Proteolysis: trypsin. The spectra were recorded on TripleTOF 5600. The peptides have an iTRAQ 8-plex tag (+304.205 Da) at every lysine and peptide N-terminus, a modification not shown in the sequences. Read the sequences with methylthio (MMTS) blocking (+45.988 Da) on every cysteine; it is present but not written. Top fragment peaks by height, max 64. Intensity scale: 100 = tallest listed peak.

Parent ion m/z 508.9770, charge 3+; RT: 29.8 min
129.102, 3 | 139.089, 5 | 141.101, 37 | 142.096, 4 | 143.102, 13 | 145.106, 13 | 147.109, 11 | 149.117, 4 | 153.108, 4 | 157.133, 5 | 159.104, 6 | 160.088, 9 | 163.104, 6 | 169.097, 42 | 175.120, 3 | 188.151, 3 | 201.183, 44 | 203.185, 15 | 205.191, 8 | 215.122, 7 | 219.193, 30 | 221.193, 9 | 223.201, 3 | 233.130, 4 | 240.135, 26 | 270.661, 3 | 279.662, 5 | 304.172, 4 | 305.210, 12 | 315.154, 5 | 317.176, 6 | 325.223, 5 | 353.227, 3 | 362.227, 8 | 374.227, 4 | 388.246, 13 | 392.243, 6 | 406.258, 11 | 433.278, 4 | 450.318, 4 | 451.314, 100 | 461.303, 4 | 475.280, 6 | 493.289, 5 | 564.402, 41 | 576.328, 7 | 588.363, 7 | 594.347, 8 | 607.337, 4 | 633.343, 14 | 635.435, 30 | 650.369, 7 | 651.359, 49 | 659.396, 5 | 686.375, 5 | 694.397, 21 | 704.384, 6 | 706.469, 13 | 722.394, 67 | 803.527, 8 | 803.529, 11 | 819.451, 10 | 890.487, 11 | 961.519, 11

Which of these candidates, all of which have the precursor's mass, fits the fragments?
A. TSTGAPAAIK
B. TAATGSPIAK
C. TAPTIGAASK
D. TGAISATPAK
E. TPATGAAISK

Option A.

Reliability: 99%
Assignments: 141.101 (internal-AP-CO) | 169.097 (internal-AP) | 305.210 (tag ion) | 406.258 (b1) | 451.314 (y1) | 475.280 (b2-H2O) | 493.289 (b2) | 564.402 (y2) | 576.328 (b3-H2O) | 633.343 (b4-H2O) | 635.435 (y3) | 651.359 (b4) | 694.397 (a5) | 704.384 (b5-H2O) | 706.469 (y4) | 722.394 (b5) | 803.529 (y5) | 819.451 (b6) | 890.487 (b7) | 961.519 (b8)